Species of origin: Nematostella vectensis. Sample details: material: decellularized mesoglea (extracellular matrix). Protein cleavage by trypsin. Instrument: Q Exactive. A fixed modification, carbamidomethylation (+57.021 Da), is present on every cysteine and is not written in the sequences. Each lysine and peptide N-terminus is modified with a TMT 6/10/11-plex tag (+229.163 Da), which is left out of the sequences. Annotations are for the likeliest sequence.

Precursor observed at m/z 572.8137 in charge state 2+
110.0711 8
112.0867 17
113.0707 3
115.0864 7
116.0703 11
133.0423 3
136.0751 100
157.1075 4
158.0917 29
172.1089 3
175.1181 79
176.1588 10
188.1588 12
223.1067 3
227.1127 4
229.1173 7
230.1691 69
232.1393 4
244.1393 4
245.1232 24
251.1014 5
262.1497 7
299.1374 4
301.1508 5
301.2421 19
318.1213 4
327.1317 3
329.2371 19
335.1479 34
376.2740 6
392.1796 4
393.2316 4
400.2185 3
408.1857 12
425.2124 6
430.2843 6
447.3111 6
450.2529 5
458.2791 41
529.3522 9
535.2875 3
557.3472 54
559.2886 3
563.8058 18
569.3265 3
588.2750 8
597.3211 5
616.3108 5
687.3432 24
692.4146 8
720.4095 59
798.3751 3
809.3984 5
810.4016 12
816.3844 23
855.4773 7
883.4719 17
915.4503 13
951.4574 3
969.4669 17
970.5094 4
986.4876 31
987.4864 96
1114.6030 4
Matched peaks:
175.1181	y1
262.1497	y2
425.2124	y3
588.2750	y4
687.3432	y5
816.3844	y6
329.2371	b1
458.2791	b2
557.3472	b3
720.4095	b4
883.4719	b5
970.5094	b6
157.1075	y1-H2O
158.0917	y1-NH3
244.1393	y2-H2O
245.1232	y2-NH3
408.1857	y3-NH3
798.3751	y6-H2O
301.2421	a1
430.2843	a2
529.3522	a3
692.4146	a4
855.4773	a5
563.8058	prec-H2O++
223.1067	int. YS-CO
229.1173	int. EV
251.1014	int. YS
299.1374	int. YY-CO
327.1317	int. YY
392.1796	int. EVY
112.0867	imm(R-NH3)
136.0751	imm(Y)
230.1691	tag ion
Peptide candidates:
1) VEVYYSR (99%)
Mods: only the fixed ones
Formula: C50[13C]4H82N11[15N]O15
Theoretical neutral mass: 1143.6127 Da
Error: +0.1 ppm
Intensity explained: 68%
From protein: SRCR domain-containing protein (NEMVEDRAFT_v1g124706, A7SND8)